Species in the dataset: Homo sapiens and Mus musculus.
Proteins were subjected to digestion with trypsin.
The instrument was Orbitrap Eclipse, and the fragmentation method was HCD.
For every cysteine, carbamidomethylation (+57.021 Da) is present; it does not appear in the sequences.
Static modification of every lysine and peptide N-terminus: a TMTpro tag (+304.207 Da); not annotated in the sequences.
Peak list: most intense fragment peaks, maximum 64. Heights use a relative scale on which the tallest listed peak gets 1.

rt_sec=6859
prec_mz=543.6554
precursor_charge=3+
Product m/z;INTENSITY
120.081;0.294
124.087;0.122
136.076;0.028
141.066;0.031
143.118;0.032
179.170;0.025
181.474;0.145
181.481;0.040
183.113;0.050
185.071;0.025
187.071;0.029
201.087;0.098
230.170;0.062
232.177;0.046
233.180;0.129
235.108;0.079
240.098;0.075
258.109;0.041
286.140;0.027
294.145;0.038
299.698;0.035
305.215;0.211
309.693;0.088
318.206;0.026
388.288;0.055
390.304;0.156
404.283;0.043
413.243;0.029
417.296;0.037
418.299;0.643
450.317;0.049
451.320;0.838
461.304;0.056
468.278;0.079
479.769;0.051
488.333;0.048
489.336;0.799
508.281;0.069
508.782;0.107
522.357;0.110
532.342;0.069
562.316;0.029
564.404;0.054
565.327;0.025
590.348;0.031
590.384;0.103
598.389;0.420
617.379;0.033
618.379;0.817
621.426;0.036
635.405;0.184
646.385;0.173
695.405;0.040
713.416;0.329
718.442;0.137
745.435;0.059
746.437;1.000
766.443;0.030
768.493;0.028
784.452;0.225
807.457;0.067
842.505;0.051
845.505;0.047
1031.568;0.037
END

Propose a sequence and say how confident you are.
1) IAEQVADFK [almost certain]

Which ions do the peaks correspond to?
451.320: y1
598.389: y2
299.698: y2^2
713.416: y3
784.452: y4
418.299: b1
489.336: b2
618.379: b3
746.437: b4
845.505: b5
1031.568: b7
695.405: y3-18
766.443: y4-18
390.304: a1
590.384: a3
718.442: a4
187.071: int. AD
201.087: int. AE
240.098: int. EQ-18
258.109: int. EQ
286.140: int. VAD
120.081: Imm-F
305.215: cleaved tag